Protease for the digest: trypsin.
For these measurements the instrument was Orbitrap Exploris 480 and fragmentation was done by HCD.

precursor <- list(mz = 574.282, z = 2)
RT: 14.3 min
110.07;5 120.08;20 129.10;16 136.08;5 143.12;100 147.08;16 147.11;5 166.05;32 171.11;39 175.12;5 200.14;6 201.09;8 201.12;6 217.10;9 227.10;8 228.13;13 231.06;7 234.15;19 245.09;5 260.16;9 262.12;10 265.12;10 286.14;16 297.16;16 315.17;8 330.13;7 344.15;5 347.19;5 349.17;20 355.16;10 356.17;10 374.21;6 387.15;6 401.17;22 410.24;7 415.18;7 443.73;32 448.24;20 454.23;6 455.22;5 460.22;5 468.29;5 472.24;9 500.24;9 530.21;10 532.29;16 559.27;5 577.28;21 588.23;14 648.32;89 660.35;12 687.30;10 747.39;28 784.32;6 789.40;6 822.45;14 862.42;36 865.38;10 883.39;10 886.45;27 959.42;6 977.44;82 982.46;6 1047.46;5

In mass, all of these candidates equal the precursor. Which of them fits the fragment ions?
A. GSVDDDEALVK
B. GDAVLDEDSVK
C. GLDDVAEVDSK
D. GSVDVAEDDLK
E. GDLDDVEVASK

GLDDVAEVDSK (C). Ion types: b and y; matched: 2 for A, 3 for B, 13 for C, 2 for D and 6 for E.

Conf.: 90%
Ions assigned: 129.10 y1-H2O; 143.12 a2; 147.11 y1; 171.11 b2; 201.09 int. AE; 231.06 int. DD; 234.15 y2; 286.14 b3; 330.13 int. DDV; 344.15 int. LDD; 349.17 y3; 401.17 b4; 415.18 int. DVAE; 448.24 y4; 472.24 a5; 500.24 b5; 559.27 y5-H2O; 577.28 y5; 648.32 y6; 747.39 y7; 862.42 y8; 959.42 y9-H2O; 977.44 y9